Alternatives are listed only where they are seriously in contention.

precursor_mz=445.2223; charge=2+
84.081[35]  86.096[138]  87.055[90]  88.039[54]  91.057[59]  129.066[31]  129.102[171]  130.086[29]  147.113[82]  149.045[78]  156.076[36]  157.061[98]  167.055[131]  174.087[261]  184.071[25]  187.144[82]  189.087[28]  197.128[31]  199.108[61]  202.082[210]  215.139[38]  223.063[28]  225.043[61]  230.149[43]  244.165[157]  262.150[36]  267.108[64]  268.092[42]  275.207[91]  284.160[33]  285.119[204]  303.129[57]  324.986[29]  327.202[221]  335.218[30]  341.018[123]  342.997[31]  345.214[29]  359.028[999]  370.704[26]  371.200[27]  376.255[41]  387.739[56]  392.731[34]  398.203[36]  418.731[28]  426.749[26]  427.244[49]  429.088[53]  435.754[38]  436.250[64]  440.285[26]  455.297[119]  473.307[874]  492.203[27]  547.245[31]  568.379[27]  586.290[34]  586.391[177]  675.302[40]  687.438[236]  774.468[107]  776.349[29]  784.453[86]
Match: LTQDEQR
Estimated probability: 90%
Modified residues: none | Intensity explained: 7% | Bonds covered: 3 of 6 | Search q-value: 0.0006
Fragment matches:
547.245: y4
675.302: y5
776.349: y6
215.139: b2
197.128: b2-H2O
187.144: a2
86.096: imm L/I
88.039: imm D
Probable second peptide in the scan: NSTIPTKK [z=2] - y1 147.113, b2 202.082, y2 275.207, b3 303.129, y3 376.255, y4 473.307, y5 586.391, y6 687.438, y7 774.468

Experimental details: The sample: organism: Saccharomyces cerevisiae. Digestion enzyme: trypsin. Fragmentation technique: HCD.